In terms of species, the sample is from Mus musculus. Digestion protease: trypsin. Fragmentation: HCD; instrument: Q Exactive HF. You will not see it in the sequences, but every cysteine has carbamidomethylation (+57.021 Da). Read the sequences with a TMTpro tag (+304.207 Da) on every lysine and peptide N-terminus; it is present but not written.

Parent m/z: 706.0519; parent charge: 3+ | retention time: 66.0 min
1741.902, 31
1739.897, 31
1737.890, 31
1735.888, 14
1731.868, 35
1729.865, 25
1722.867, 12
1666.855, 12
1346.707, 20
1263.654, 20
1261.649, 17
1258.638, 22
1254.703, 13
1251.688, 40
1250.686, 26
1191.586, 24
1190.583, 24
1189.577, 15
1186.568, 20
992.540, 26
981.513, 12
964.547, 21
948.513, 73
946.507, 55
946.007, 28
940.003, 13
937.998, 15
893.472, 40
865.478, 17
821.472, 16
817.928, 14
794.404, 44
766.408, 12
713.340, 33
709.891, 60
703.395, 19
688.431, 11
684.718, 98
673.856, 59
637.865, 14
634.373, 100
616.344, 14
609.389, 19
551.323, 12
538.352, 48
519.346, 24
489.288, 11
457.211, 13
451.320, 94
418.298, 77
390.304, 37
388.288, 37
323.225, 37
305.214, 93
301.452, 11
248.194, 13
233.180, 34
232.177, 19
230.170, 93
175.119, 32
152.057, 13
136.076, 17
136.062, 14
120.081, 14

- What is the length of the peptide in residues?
  13 amino acid residues.

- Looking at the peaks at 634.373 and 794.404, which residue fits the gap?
  The gap amounts to 160.031; the matching residue is cysteine (C) with carbamidomethylation at residue mass 160.031.

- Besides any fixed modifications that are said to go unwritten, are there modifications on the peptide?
  Yes, record oxidation on M7.

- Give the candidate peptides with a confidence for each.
  LTDCVVM[+15.9949]RDPASK
ID confidence: almost certain

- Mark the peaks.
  [(451.32, "y1 +K"), (538.35, "y2 +S"), (609.39, "y3 +A"), (821.47, "y5 +DP"), (489.29, "y6^2 +R"), (418.30, "b1 +L"), (519.35, "b2 +T"), (634.37, "b3 +D"), (794.40, "b4 +C"), (893.47, "b5 +V"), (992.54, "b6 +V"), (688.43, "y4-18"), (1346.71, "b9-64"), (390.30, "a1"), (766.41, "a4"), (865.48, "a5"), (964.55, "a6"), (684.72, "precursor-64^3"), (305.21, "intact tag")]

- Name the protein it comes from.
  Heterogeneous nuclear ribonucleoproteins A2/B1 (Hnrnpa2b1, O88569), residues 47 to 59.

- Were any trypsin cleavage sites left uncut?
  The missed-cleavage count is 1, with no cut after R8.

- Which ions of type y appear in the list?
  y1, y2, y3, y5 and y6.